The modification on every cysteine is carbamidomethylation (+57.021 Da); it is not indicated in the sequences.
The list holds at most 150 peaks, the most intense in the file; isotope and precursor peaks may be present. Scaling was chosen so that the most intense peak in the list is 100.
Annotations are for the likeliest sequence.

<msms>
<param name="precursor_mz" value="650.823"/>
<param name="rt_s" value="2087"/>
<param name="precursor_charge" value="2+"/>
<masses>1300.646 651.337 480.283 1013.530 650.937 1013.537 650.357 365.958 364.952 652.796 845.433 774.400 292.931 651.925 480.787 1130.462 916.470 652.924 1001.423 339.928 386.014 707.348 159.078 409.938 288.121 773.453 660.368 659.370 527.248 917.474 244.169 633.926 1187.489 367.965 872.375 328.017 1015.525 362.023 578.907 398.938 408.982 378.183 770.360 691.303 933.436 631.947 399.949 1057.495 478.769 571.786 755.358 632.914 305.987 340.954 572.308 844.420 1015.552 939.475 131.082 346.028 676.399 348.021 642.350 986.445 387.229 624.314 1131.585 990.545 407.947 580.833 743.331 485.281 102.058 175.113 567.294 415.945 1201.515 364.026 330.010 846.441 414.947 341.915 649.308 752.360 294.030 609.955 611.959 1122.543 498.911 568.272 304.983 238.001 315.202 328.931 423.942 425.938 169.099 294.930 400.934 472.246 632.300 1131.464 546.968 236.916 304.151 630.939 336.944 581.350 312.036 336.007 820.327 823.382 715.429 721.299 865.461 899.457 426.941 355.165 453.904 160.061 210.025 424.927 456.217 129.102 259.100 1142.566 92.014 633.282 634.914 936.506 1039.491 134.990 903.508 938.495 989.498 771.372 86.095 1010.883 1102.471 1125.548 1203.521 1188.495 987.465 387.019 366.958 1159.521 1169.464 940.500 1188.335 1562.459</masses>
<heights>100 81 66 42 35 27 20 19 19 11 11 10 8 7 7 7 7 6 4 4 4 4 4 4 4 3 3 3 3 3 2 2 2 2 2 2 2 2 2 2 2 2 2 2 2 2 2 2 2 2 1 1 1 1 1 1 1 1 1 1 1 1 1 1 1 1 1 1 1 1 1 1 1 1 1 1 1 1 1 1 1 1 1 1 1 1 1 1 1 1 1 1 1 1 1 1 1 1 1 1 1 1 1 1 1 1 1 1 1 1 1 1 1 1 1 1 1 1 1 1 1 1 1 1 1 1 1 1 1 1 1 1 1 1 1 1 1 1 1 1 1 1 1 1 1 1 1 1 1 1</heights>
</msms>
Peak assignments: 129.102 y1-H2O+, 131.082 a2+, 159.078 b2+, 244.169 y2+, 288.121 b3+, 315.202 y3+, 355.165 internal PAAD, 456.217 b5+, 527.248 b6+, 571.786 y12++, 642.350 y7-NH3+, 659.370 y7+, 774.400 y8+, 845.433 y9+, 846.441 y9+ 13C, 899.457 y10-NH3+, 916.470 y10+, 917.474 y10+ 13C, 986.445 b11+, 1013.530 y11+, 1039.491 b12-H2O+, 1057.495 b12+, 1125.548 y12-NH3+, 1142.566 y12+, 1300.646 parent+
Candidate: SAEPAADSSVAAPK
Estimated confidence: 0.99
Modifications: none; Calculated monoisotopic mass: 1299.6307 Da; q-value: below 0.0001; From protein: Copper resistance protein C (pcoC, A0A0D0TME7); Organism: Pseudomonas fluorescens

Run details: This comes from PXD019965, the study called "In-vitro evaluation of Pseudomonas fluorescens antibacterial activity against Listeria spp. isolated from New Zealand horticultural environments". Organism of origin: Pseudomonas fluorescens. Digestion: trypsin. The mass spectrometer used for acquisition was TripleTOF 6600.